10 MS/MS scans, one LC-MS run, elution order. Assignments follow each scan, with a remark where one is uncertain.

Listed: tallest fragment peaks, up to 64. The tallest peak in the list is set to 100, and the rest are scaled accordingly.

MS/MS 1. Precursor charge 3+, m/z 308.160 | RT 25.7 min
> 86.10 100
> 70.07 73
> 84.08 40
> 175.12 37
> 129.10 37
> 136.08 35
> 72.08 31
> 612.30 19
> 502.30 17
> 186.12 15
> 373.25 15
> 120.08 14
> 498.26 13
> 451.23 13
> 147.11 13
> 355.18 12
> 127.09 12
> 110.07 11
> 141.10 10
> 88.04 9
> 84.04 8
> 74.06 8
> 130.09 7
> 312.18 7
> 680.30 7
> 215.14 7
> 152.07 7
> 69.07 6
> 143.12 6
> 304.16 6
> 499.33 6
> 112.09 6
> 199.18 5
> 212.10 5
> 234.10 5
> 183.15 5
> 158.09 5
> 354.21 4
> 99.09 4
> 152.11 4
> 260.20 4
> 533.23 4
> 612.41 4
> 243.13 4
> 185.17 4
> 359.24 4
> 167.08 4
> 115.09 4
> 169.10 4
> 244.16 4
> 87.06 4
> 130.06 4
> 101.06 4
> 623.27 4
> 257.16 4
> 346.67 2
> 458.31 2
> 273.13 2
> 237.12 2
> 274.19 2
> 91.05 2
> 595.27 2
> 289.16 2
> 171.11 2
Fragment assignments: none made
Sequence: no peptide assigned

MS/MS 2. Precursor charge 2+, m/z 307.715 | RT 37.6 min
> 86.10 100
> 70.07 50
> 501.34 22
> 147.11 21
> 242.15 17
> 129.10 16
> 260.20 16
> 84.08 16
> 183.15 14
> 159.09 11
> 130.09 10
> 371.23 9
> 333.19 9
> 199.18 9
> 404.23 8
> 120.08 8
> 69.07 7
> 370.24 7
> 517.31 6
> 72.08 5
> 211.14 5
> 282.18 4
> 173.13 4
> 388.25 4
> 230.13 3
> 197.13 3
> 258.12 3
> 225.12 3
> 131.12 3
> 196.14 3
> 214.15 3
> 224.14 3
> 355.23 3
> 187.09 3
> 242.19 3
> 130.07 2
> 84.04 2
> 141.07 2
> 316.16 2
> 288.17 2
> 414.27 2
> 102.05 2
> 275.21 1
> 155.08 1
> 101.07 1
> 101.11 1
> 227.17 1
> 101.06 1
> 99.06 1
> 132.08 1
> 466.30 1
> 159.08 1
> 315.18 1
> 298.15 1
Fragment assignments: none made
Sequence: no confident match

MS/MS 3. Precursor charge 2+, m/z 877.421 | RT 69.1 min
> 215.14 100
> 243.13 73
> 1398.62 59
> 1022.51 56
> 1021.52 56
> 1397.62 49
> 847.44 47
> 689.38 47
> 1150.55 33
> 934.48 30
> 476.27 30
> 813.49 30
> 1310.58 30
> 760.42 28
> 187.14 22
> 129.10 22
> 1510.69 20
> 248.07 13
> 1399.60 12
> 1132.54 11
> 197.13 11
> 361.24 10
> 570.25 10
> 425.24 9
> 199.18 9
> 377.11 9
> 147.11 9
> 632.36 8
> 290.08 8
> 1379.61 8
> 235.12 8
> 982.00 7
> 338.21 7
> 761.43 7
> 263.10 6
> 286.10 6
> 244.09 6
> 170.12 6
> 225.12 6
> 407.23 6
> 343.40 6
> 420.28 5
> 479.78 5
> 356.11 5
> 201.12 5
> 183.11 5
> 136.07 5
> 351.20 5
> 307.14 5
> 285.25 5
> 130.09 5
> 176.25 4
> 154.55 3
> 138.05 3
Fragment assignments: none made
Sequence: unassigned

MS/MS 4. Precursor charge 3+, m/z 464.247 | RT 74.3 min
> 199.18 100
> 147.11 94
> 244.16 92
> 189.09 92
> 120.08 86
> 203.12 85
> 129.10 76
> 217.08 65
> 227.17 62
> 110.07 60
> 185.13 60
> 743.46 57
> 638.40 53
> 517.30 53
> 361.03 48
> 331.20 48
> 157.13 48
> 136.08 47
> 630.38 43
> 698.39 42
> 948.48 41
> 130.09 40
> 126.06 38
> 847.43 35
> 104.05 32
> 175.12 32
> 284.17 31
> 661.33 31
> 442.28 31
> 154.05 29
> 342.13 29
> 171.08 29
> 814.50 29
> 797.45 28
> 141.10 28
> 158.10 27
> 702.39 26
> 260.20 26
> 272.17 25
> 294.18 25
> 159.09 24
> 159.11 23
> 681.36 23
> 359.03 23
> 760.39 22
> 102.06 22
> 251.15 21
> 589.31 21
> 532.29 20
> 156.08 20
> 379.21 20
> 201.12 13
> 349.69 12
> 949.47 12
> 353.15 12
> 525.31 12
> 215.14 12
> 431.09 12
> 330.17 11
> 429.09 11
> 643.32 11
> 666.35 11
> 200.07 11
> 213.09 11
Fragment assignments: none made
Sequence: not identified

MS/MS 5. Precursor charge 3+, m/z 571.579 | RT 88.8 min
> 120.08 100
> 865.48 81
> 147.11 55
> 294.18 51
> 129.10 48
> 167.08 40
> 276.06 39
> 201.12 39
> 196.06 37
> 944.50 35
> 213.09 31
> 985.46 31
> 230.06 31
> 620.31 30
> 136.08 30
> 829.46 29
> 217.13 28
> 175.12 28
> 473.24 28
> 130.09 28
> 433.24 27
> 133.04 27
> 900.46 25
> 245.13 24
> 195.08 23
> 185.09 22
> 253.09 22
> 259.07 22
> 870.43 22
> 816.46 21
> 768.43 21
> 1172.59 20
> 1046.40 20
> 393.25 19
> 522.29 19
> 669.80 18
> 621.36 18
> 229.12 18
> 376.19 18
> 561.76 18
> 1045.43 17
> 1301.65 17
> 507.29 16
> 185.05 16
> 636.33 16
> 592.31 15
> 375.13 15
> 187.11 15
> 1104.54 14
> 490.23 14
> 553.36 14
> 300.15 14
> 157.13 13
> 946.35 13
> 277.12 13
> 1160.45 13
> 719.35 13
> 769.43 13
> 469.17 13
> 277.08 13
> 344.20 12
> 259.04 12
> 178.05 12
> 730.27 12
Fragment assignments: none made
Sequence: unidentified

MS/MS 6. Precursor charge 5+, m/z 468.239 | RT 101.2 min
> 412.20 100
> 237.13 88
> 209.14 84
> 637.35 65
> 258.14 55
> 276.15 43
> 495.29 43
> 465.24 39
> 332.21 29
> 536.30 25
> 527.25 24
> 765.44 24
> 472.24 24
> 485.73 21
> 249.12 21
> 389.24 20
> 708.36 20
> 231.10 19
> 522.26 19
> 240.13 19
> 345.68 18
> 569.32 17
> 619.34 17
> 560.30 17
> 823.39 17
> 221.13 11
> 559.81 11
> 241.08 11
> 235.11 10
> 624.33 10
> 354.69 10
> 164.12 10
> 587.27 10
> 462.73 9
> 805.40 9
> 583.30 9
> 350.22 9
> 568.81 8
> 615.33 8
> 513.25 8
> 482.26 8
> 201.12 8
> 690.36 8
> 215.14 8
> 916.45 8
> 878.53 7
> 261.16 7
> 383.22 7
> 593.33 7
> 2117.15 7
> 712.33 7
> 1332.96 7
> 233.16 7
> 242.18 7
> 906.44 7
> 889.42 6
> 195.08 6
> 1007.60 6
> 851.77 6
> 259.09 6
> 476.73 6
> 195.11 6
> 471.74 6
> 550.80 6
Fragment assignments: none made
Sequence: no confident match

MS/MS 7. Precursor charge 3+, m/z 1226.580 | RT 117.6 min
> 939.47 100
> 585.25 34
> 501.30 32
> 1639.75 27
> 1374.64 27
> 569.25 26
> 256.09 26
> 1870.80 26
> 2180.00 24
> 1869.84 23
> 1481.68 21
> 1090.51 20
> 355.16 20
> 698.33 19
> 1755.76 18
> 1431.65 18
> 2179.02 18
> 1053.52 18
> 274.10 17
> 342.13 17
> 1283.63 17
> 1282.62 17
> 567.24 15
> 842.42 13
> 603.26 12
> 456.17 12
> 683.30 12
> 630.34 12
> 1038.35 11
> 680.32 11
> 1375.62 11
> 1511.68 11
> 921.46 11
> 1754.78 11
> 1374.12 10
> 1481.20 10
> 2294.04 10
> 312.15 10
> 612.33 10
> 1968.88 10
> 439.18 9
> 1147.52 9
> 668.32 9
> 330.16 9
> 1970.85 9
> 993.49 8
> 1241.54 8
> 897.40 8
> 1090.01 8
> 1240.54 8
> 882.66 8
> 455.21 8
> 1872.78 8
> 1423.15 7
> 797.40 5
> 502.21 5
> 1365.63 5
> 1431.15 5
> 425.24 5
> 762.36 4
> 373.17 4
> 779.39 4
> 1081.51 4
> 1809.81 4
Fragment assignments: none made
Sequence: no peptide assigned

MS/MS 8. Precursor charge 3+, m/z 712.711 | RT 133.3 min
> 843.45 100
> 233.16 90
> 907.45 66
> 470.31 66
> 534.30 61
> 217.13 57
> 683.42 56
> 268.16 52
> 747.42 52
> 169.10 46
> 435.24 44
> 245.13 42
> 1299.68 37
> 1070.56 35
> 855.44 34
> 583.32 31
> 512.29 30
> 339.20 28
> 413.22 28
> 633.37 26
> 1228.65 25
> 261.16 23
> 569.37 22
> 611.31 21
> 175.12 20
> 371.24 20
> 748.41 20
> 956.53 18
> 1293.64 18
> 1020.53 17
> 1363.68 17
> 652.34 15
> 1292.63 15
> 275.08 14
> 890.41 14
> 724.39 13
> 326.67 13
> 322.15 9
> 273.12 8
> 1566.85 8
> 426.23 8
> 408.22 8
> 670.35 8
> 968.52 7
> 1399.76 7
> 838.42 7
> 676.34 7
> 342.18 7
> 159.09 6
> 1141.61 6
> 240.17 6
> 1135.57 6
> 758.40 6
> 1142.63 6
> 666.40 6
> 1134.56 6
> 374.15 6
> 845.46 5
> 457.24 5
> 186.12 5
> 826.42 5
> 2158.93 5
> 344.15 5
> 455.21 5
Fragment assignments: none made
Sequence: no confident match

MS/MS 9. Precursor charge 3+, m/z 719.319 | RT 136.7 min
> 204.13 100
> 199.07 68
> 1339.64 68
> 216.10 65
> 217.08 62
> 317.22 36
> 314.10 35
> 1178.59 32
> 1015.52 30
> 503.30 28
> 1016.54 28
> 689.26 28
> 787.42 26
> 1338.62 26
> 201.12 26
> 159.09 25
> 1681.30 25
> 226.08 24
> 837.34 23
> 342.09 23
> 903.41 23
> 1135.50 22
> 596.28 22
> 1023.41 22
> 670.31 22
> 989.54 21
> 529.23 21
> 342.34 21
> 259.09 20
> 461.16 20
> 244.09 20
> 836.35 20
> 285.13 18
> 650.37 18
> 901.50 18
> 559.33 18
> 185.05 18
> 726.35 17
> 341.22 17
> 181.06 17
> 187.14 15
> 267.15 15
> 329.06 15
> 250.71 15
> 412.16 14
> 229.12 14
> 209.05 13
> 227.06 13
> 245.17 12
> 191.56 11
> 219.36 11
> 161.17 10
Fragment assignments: none made
Sequence: not identified

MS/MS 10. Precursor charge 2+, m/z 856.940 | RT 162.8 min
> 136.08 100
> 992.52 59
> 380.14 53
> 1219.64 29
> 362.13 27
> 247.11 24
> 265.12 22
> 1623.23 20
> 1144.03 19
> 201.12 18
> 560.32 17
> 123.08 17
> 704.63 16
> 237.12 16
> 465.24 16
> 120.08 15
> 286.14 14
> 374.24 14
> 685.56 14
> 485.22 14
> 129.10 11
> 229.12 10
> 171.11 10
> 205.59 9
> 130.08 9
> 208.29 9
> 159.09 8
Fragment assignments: none made
Sequence: no peptide assigned
Part of the spectrum fits: YTDIGAVGFDLWQVK, 2+, precursor 856.44. Ions: b2 265.12, y3 374.24, b3 380.14, y4 560.32, y8 992.52, y11 1219.64

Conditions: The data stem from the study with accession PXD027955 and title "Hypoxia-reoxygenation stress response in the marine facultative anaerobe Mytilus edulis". The sample was sourced from Mytilus edulis. Digestion protease: trypsin. The measurements were made on Q Exactive.